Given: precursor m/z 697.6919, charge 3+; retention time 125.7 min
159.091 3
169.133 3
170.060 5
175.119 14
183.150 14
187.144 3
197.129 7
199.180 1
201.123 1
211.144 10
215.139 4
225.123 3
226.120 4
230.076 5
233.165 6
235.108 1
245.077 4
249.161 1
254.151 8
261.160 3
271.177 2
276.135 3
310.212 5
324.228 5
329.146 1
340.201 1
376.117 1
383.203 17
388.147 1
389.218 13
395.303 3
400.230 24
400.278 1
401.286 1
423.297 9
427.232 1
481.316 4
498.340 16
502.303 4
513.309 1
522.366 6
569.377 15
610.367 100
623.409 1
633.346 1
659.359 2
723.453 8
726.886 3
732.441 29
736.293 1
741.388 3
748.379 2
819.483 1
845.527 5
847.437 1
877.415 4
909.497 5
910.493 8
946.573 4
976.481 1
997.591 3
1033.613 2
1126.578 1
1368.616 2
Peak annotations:
y5	610.367
y3	400.230
y3-NH3	383.203
y1	175.119
IP-CO internal	183.150
b3	389.218
IP internal	211.144
y6	723.453
a2	233.165
DN internal	230.076
IPI internal	324.228
b7	877.415
b4	502.303
PQ internal	226.120
DE internal	245.077
b2	261.160
FQ internal	276.135
b11	1368.616
VDN internal	329.146
b5	633.346
MDE internal	376.117
b8	976.481
Proposed peptides:
1. IFQLMDEVDNYIPIPQR	99%
PTMs: none
Theoretical neutral mass: 2090.0507 Da
Error: +1.5 ppm
Intensity explained: 58%
Bond coverage: 10 of 16
Order not shown by the fragments: I1-F2, D6-E7, D9-Y11, P13-I14, P15-Q16
Likely also present: VPIIVTGNDFSTLYAPLIR, 3+, precursor 697.06. Ions: b2 197.129, b3 310.212, y3 401.286, b4 423.297, y4 498.340, b5 522.366, y5 569.377, b6 623.409, y6 732.441, y7 845.527, y8 946.573, y9 1033.613

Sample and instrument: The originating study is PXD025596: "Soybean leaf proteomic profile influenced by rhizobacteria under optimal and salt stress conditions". The sample was taken from Glycine max. Experimental condition: material: leaf; setting: growth chamber, vermiculite; time: 28 days after planting. Protein cleavage by trypsin. The experiment used Q Exactive HF as its mass spectrometer.